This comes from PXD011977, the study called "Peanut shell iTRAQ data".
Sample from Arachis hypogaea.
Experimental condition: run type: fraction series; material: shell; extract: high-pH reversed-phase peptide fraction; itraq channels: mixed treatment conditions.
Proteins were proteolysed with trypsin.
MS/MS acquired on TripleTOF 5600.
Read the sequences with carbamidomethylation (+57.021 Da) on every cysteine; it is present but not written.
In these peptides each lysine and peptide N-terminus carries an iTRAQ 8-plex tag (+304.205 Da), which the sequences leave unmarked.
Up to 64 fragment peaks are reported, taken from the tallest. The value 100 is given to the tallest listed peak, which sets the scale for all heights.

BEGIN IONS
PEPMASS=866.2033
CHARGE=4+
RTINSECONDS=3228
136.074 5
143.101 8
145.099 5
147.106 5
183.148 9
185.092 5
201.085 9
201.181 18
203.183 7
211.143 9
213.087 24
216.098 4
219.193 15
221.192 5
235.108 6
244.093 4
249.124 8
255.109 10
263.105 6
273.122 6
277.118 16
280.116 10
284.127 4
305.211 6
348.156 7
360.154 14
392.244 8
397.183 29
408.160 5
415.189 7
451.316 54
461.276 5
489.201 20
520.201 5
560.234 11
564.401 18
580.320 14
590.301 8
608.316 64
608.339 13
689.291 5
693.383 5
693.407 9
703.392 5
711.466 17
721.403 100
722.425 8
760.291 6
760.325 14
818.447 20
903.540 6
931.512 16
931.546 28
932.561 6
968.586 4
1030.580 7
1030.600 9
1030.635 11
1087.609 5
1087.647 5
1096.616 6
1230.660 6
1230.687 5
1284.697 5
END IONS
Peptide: SSELPLVGNTAPDFEAEAVFDQEFIK
Confidence: fairly confident, 90%
Modifications: only the fixed ones; Molecular formula: C143[13C]14H241N35[15N]2O50; Monoisotopic mass: 3460.7863 Da; Intensity explained: 64%; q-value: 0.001; Termini: one end was not made by the enzyme
Peak assignments: {"451.316": "y1", "564.401": "y2", "711.466": "y3", "968.586": "y5", "1230.660": "y7", "392.244": "b1", "608.316": "b3", "721.403": "b4", "818.447": "b5", "931.546": "b6", "1030.600": "b7", "1087.647": "b8", "590.301": "b3-H2O", "703.392": "b4-H2O", "1284.697": "b10-H2O", "580.320": "a3", "693.407": "a4", "903.540": "a6", "183.148": "int(LP-CO)", "185.092": "int(PD-CO)", "201.085": "int(EA)", "211.143": "int(LP)", "213.087": "int(PD)", "216.098": "int(NT)", "244.093": "int(DQ)", "249.124": "int(FE-CO)", "277.118": "int(FE)", "348.156": "int(FEA)", "360.154": "int(PDF)", "520.201": "int(FDQE)", "560.234": "int(PDFEA)", "305.211": "tag ion"}